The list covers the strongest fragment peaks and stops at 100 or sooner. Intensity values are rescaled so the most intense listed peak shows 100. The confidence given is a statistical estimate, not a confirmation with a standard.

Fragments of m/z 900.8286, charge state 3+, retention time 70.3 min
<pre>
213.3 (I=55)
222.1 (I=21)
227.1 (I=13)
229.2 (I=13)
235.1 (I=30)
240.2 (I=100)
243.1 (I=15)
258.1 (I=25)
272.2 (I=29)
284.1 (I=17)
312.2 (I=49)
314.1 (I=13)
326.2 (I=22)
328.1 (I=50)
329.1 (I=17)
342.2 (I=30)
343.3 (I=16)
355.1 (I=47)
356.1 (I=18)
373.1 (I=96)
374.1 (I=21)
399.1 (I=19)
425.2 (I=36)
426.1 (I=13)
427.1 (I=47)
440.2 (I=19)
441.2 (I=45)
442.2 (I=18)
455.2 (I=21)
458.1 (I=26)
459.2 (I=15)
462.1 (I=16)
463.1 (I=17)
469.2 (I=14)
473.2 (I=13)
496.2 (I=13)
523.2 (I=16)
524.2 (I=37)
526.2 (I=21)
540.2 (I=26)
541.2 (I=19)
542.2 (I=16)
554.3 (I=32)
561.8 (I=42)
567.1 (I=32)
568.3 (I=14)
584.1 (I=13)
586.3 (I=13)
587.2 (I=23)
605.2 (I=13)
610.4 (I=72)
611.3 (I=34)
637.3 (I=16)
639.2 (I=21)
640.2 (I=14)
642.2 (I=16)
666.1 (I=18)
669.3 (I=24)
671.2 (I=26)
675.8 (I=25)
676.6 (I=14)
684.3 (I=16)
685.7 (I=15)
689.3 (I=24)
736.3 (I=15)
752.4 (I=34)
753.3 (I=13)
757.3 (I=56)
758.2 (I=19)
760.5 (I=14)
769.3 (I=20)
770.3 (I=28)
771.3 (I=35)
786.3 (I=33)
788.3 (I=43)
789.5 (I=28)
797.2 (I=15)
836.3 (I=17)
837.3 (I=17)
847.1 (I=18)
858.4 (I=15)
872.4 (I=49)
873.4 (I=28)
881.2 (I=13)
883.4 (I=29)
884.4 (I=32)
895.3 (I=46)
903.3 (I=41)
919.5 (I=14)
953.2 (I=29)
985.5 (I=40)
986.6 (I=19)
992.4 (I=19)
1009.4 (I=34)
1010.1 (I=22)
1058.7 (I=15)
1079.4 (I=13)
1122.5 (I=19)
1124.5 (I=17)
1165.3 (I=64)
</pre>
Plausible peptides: {"EKDPDVLVLDIIMPHLDGLAVLER": 0.99}
PTMs: none | Formula: C121H202N30O37S | Backbone bonds with an ion: 12 of 23 | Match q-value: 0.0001 | Taxon: Bacillus subtilis | Neutral mass: 2699.464 Da | Residues the ladder does not order: E1-K2, P4-D5, L9-D10, I11-P14, G18-L19, A20-R24
Annotation: 258.1 -> b2, 355.1 -> b3-H2O, 373.1 -> b3, 374.1 -> b3 iso1, 399.1 -> b7++ or y3-H2O, 561.8 -> y10++, 567.1 -> b5-H2O, 568.3 -> b5-H2O iso1, 587.2 -> y5, 610.4 -> y11++ or b16+++, 675.8 -> y12++ or b12++, 684.3 -> b6, 757.3 -> y7, 758.2 -> y7 iso1, 769.3 -> a7, 797.2 -> b7, 858.4 -> b15++, 872.4 -> y8, 873.4 -> y8 iso1, 903.3 -> y16++, 985.5 -> y9, 986.6 -> y9 iso1, 1009.4 -> b9 or y18++, 1058.7 -> y19++, 1122.5 -> y10, 1124.5 -> b10

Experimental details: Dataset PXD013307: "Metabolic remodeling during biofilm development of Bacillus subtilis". Sample source (organism): Bacillus subtilis subsp. subtilis NCIB 3610 = ATCC 6051 = DSM 10. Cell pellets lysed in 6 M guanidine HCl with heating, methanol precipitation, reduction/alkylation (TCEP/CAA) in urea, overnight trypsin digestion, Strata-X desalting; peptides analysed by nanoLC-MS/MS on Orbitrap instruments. Conditions of this sample: strain: NCIB 3610; material: pellicle biofilm cells; time: 28 h. Peptides were produced with trypsin as the protease. Fragmentation by HCD. The fragment scans are low resolution (about ±0.5 m/z).